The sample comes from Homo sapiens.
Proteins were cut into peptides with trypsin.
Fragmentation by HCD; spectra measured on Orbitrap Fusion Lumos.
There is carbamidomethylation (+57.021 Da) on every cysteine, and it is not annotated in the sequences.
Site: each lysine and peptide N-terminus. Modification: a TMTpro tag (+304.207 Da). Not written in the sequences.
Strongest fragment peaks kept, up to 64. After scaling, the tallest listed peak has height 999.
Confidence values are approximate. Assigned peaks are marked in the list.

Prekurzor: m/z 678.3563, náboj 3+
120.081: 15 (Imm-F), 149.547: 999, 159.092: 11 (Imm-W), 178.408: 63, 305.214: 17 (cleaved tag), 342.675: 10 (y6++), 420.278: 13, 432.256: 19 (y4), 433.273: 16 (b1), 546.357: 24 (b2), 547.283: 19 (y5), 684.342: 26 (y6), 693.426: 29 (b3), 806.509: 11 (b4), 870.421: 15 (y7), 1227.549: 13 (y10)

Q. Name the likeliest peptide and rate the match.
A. QIFINNEWHDAVSR
Posterior probability: 0.99
Close rivals: none found

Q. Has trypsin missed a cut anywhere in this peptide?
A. No site was missed.

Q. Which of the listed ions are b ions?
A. b1, b2, b3 and b4.

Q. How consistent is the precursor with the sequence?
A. A theoretical m/z of 678.3556 puts the error at +1.0 ppm.